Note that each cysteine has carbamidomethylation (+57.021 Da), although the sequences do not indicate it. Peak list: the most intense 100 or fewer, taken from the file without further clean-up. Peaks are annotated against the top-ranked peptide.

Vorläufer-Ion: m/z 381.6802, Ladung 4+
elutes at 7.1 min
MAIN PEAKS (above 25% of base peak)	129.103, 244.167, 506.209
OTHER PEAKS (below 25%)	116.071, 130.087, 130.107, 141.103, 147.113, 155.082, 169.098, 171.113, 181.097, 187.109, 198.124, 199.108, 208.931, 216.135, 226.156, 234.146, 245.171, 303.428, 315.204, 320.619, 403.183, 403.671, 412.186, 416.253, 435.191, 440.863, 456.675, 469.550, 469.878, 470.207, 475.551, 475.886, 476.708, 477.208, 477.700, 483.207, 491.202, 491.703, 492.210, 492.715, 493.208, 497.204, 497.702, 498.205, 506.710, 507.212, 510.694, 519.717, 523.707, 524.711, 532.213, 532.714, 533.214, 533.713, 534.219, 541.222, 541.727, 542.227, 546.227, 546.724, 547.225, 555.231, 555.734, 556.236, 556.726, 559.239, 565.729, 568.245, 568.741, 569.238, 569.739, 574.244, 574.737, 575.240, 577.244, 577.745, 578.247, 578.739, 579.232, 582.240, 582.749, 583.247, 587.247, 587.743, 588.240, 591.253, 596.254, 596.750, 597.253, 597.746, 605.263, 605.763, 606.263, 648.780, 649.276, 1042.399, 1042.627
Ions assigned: 147.113 -> y1; 244.167 -> y2; 416.253 -> y4; 476.708 -> y10²⁺; 475.551 -> y14³⁺; 187.109 -> b2; 315.204 -> b3; 477.700 -> b9²⁺; 506.209 -> b10²⁺; 605.263 -> b12²⁺; 129.103 -> y1-H2O; 130.087 -> y1-NH3; 226.156 -> y2-H2O; 532.714 -> y11-NH3²⁺; 169.098 -> b2-H2O; 497.204 -> b10-H2O²⁺; 546.227 -> b11-NH3²⁺; 596.254 -> b12-H2O²⁺; 596.750 -> b12-NH3²⁺; 130.107 -> y1-H2O+i; 245.171 -> y2+i; 475.886 -> y14³⁺+i; 497.702 -> b10-H2O²⁺+i; 498.205 -> b10-H2O²⁺+2i; 506.710 -> b10²⁺+i; 507.212 -> b10²⁺+2i; 533.214 -> y11-NH3²⁺+i; 546.724 -> b11-NH3²⁺+i; 547.225 -> b11-NH3²⁺+2i; 597.253 -> b12-NH3²⁺+i; 605.763 -> b12²⁺+i; 606.263 -> b12²⁺+2i
ID: VSKQEEASGGPTAPK plus a calcium ion in place of two protons (+37.947 Da), site not determined [90%]
Source protein: Vasodilator-stimulated phosphoprotein (VASP, P50552) | Species: Homo sapiens

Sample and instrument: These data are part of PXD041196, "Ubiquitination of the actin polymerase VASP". Species: Homo sapiens. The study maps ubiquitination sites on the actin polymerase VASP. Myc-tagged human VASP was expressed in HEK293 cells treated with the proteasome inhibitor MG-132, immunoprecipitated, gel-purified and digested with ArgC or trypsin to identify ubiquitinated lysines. Myc-VASP immunoprecipitated from HEK293 cells, SDS-PAGE band excised, reduced, alkylated, in-gel digested with ArgC or trypsin, C18 desalted; Easy nLC 1200 with PepMap C18, 45 min gradient, Q Exactive HF DDA top15 HCD. Protein digestion was performed with trypsin. Instrument: Q Exactive HF; fragmentation: HCD.